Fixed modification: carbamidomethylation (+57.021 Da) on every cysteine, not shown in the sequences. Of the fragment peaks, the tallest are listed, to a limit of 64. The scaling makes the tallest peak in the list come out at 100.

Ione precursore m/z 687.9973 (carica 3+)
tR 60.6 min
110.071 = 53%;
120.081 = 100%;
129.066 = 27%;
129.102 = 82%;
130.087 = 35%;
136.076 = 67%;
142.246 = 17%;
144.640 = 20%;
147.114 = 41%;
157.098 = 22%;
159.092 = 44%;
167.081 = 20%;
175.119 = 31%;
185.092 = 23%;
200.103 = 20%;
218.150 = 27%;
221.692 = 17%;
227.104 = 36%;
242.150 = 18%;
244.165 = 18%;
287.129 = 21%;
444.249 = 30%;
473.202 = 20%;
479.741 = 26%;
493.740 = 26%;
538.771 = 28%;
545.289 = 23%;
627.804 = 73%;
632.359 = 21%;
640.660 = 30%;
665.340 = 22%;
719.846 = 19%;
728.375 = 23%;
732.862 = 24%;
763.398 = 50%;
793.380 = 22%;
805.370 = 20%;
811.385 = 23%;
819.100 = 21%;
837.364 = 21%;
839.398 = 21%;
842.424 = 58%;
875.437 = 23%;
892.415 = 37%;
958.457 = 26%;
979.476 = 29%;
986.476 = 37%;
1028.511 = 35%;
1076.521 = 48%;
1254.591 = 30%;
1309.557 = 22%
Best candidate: KYRDFEFPSEMTGIWR
Certainty: good, 90%
Modified residues: none; Elemental formula: C95H136N24O26S; Calculated mass: 2060.9778 Da; Backbone bonds with an ion: 6 of 15; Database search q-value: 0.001; Measured neutral mass: 2060.970 Da
Assignments:
m/z 120.081: imm F
m/z 136.076: imm Y
m/z 763.398: y6
m/z 1076.521: y9
m/z 159.092: imm W
m/z 986.476: b7
m/z 175.119: y1
m/z 979.476: y8
m/z 538.771: y9 2+
m/z 493.740: b7 2+
m/z 958.457: y15-H2O 2+
m/z 545.289: b4-H2O
m/z 839.398: b6
m/z 632.359: y5

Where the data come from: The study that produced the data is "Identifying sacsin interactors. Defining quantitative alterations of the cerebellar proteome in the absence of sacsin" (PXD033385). Species in the dataset: Homo sapiens and Mus musculus. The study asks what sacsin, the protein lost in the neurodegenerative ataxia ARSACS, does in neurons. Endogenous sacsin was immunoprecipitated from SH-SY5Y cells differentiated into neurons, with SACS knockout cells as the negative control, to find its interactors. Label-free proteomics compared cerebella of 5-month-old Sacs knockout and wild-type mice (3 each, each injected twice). Conditions of this sample: strain: C57BL/6; material: cerebellum; genotype: wild type; extract: whole tissue lysate (8 M urea); method: Orbitrap Exploris 480. The proteins underwent trypsin digestion. Precursor fragmentation: HCD.